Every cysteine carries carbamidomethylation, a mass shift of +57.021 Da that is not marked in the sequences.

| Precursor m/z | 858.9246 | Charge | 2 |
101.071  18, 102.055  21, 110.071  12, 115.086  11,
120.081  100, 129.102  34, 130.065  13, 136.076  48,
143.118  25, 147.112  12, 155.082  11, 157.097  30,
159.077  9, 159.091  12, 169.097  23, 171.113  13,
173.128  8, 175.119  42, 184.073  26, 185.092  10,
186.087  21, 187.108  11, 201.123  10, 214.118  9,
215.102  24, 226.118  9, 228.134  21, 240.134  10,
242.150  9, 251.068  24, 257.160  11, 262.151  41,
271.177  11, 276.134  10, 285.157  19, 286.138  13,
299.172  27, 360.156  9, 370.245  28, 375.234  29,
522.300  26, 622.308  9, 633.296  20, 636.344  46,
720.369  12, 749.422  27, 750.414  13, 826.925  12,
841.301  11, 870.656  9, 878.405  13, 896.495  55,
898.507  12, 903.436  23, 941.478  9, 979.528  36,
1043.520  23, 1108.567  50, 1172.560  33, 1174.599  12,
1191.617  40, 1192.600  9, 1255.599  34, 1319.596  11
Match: VGAGLM(ox)EM(ox)FLNFLSR
Confidence: 0.99
Not ruled out: none close
PTMs: oxidation on M6 and oxidation on M8; Calculated mass: 1715.8375 Da; Intensity explained: 53%; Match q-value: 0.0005; Protein's organism: Chlorella vulgaris; Stretches of unproven order: V1-G2
Peak assignments:
- imm E, 102.055
- imm F, 120.081
- a2, 129.102
- b2, 157.097
- y1, 175.119
- int. GAG, 186.087
- b3, 228.134
- int. AGL, 242.150
- a4, 257.160
- y2, 262.151
- b4, 285.157
- int. GAGL, 299.172
- y3, 375.234
- y4, 522.300
- y5, 636.344
- y6, 749.422
- parent-CH4SO^2, 826.925
- y7, 896.495
- y8-CH4SO, 979.528
- y8, 1043.520
- y9-CH4SO, 1108.567
- y9, 1172.560
- y10, 1319.596

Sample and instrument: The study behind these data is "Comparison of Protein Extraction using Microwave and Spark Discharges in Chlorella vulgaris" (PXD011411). This one is from Chlorella vulgaris. Sample conditions: material: whole cells; treatment: spark discharge; extract: pellet; time: directly processed. For digestion, trypsin was used. Mass spectrometer: Q Exactive. Fragmentation method: HCD.